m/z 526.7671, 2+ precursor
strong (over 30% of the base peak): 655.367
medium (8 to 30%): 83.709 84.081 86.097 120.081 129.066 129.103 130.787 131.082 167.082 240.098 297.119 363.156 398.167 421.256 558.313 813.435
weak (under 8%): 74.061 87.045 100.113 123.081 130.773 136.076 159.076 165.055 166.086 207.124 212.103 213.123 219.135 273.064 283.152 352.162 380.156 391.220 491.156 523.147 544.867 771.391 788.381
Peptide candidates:
#1 [-17.0265]-QQGTPHRVF	0.99
Modified residues: cyclisation to pyroglutamate on the N-terminus
Monoisotopic mass: 1051.5199 Da
Share of listed intensity explained: 58%
Bond coverage: 7 of 8
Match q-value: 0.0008
Neutral mass: 1051.520 Da
Identified fragments: {"74.061": "imm(T)", "120.081": "imm(F)", "131.082": "int. GT-CO", "159.076": "int. GT", "166.086": "y1", "212.103": "a2", "240.098": "b2", "297.119": "b3", "380.156": "b4-H2O", "391.220": "int. PHR", "398.167": "b4", "421.256": "y3", "558.313": "y4", "655.367": "y5", "788.381": "b7", "813.435": "y7"}

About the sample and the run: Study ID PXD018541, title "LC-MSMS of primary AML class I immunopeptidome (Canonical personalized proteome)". Sample species: Homo sapiens. Recorded for this sample: material: leukemic blasts; clinical group: acute myeloid leukemia; extract: MHC class I peptides. Digestion protocol: none (no protease). MS used: Q Exactive HF.